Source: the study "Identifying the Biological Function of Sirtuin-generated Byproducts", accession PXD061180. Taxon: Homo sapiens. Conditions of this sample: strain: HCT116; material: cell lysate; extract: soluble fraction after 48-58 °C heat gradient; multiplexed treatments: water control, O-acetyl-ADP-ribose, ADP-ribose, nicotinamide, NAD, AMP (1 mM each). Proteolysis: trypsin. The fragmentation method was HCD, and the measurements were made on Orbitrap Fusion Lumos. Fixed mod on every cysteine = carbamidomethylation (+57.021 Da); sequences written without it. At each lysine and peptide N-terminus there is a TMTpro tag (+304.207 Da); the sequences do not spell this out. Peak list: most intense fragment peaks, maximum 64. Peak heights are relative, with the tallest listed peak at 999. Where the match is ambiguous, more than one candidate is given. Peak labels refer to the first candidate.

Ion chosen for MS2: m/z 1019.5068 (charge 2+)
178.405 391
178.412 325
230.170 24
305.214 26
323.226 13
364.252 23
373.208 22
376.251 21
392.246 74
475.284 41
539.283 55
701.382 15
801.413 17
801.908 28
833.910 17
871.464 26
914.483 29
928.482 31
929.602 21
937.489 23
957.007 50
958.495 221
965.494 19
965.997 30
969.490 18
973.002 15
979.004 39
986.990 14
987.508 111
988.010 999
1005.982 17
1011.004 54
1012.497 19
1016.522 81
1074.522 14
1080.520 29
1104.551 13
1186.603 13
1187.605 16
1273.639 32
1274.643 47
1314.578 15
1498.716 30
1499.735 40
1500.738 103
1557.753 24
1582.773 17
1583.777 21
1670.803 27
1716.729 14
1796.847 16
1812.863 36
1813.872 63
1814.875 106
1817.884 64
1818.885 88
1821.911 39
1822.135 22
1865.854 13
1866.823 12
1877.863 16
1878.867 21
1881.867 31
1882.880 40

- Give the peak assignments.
  958.50: y10
987.51: precursor-CH4SO²⁺
1016.52: b7-CH4SO
392.25: b1
539.28: b2
1011.00: precursor-NH3²⁺
1274.64: y13 13C
475.28: b2-CH4SO
1499.74: y15
1273.64: y13
1080.52: b7
871.46: y9
305.21: tag ion
364.25: a1
373.21: y4
1583.78: y16-CH4SO 13C
965.49: b6
1582.77: y16-CH4SO
1187.61: y12 13C
701.38: b4-CH4SO
1186.60: y12

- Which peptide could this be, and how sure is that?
  1) SM(ox)PESLDSPTSGRPGVT (confidence 99%)

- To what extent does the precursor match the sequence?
  The computed m/z is 1019.5077; the error is therefore -0.9 ppm.

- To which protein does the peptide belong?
  PDZ and LIM domain protein 5 (PDLIM5, Q96HC4), residues 325 to 341.

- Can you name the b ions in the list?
  b1, b2, b6 and b7.